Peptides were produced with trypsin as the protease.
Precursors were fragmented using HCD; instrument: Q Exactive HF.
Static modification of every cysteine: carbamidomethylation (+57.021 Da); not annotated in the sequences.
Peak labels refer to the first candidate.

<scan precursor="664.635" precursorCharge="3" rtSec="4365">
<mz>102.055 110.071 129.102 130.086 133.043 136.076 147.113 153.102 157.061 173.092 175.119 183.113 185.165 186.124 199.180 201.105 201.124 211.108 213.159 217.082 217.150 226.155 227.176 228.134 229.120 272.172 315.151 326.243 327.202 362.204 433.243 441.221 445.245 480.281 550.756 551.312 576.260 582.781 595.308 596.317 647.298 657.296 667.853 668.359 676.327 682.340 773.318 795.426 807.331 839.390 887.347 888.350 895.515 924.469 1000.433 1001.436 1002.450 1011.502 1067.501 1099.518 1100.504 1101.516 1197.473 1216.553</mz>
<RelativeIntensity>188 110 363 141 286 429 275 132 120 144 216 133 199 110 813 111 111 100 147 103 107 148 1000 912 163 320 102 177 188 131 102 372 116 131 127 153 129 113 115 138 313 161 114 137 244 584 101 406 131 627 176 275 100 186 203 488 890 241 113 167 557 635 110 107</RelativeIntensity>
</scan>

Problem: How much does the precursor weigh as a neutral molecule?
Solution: Subtract 1.00728 from the m/z and multiply the result by 3: 1990.883 Da.

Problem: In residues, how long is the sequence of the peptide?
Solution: Its length is 19 residues.

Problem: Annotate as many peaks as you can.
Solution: 147.113 [y(1) +K] | 480.281 [y(4) +SFV] | 595.308 [y(5) +D] | 682.340 [y(6) +S] | 795.426 [y(7) +I] | 924.469 [y(8) +E] | 1011.502 [y(9) +S] | 576.260 [b(6)] | 647.298 [b(7) +A] | 807.331 [b(8) +C] | 1197.473 [b(12)] | 129.102 [y(1)-H2O] | 130.086 [y(1)-NH3] | 315.151 [b(7)-H2O^2] | 102.055 [immonium E] | 133.043 [immonium C(cam)]

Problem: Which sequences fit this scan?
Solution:
1. KSSDASACSSSEISDSFVK - 0.99
Looks chimeric with: INVYYNEATGGK [z=2] - 228.134 [b(2)] | 327.202 [b(3)] | 362.204 [y(4)] | 433.243 [y(5)] | 676.327 [y(7)] | 839.390 [y(8)] | 1002.450 [y(9)] | 1101.516 [y(10)]